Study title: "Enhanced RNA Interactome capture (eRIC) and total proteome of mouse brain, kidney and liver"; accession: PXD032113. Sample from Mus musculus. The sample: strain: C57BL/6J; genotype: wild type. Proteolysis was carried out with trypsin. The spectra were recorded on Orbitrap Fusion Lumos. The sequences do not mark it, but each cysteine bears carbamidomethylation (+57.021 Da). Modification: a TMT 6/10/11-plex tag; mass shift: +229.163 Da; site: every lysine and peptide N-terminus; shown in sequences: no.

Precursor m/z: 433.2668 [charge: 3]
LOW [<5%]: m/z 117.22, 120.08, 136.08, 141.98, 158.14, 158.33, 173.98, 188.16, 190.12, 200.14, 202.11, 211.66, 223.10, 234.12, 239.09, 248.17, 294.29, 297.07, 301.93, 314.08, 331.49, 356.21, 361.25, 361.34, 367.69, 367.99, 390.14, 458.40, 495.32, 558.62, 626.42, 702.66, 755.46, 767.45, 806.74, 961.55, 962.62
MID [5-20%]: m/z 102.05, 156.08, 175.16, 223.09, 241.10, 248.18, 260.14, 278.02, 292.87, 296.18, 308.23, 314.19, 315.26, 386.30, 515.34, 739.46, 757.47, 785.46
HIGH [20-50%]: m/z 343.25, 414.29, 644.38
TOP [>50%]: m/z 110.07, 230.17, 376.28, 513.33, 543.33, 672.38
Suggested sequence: LAEELHK (prob. 0.99)
Mods: only the fixed ones; Calculated mass: 1296.7807 Da; Matched intensity: 74%; Bond coverage: 6 of 6; Order not fixed by the main ion series: none
Fragment annotation:
* 102.05 = imm(E)
* 110.07 = imm(H)
* 230.17 = cleaved tag
* 315.26 = a1
* 343.25 = b1
* 376.28 = y1
* 386.30 = a2
* 414.29 = b2
* 495.32 = y2-18
* 513.33 = y2
* 515.34 = a3
* 543.33 = b3
* 626.42 = y3
* 644.38 = a4
* 672.38 = b4
* 755.46 = y4
* 757.47 = a5
* 767.45 = b5-18
* 785.46 = b5